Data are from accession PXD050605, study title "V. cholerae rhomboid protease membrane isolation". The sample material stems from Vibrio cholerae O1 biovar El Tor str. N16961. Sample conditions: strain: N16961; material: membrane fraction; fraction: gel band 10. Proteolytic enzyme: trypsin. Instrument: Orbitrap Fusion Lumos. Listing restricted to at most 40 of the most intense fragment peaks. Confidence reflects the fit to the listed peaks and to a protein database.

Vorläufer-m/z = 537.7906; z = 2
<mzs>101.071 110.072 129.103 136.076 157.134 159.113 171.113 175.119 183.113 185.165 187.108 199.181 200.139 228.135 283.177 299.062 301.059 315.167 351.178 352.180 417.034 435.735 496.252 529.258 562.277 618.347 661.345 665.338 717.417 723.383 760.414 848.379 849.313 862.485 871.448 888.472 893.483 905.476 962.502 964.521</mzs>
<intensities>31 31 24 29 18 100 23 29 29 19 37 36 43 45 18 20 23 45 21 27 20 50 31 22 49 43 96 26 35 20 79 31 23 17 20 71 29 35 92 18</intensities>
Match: SVQVVNLC[Carbamidomethyl]R
Confidence: 99%
PTMs: carbamidomethylation on C8; Chemical formula: C44H79N15O14S; Monoisotopic mass: 1073.5652 Da; Intensity explained: 38%; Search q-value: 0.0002; Source protein: Ribosomal protein S6 modification protein-related protein (VC_2333, Q9KPN3)
Peaks accounted for: 159.113 [a2]; 661.345 [y5]; 760.414 [y6]; 888.472 [y7]; 562.277 [y4]; 315.167 [b3]; 187.108 [b2]; 101.071 [imm. Q]; 175.119 [y1]; 871.448 [y7-NH3]
Apparently also in the isolation window: IGGMVVEGSVK [z=2] - 171.113 [b2]; 228.135 [b3]; 618.347 [y6]; 717.417 [y7]; 905.476 [y9]; 962.502 [y10]